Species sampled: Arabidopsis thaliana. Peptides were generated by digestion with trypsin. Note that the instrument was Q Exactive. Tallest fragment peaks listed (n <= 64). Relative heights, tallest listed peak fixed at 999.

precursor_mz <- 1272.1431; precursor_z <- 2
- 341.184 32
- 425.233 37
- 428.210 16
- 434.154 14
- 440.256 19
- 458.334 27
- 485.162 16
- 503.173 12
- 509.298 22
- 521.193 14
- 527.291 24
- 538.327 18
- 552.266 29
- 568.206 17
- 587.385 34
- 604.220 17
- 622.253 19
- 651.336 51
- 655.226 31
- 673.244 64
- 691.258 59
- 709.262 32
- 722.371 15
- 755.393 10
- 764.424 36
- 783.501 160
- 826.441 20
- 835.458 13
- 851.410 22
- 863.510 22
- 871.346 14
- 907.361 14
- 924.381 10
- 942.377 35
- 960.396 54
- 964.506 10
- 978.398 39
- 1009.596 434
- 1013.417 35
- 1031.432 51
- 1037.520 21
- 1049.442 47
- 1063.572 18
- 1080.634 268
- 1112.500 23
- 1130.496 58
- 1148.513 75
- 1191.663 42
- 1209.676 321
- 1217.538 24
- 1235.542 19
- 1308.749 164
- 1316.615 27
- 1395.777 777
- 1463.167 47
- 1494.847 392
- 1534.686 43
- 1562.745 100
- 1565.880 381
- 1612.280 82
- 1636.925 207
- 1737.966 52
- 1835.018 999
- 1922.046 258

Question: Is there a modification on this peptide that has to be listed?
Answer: No modifications to list.

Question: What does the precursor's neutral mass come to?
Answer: From (m/z − 1.00728) × 2 we get 2542.272 Da.

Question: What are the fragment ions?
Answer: [(458.334, "y4"), (587.385, "y5 +E"), (783.501, "y7 +PV"), (1009.596, "y9 +PE"), (1080.634, "y10 +A"), (1209.676, "y11 +E"), (1308.749, "y12 +V"), (1395.777, "y13 +S"), (1494.847, "y14 +V"), (1565.880, "y15 +A"), (1636.925, "y16 +A"), (1737.966, "y17 +T"), (1835.018, "y18 +P"), (1922.046, "y19 +S"), (434.154, "b5"), (521.193, "b6 +S"), (709.262, "b8 +TS"), (907.361, "b10 +PT"), (978.398, "b11 +A"), (1049.442, "b12 +A"), (1148.513, "b13 +V"), (1235.542, "b14 +S"), (1534.686, "b17 +VEA"), (1191.663, "y11-H2O"), (503.173, "b6-H2O"), (604.220, "b7-H2O"), (691.258, "b8-H2O"), (960.396, "b11-H2O"), (1031.432, "b12-H2O"), (1130.496, "b13-H2O"), (1217.538, "b14-H2O"), (1316.615, "b15-H2O"), (341.184, "internal PTAA"), (538.327, "internal PVEVI"), (552.266, "internal PEPVE"), (651.336, "internal PEPVEV")]

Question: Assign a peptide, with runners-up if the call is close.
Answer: SSDSGSTSPTAAVSVEAPEPVEVIVK
P(correct): 99%

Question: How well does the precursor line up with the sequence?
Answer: The deviation from the calculated m/z of 1272.1398 is +2.6 ppm.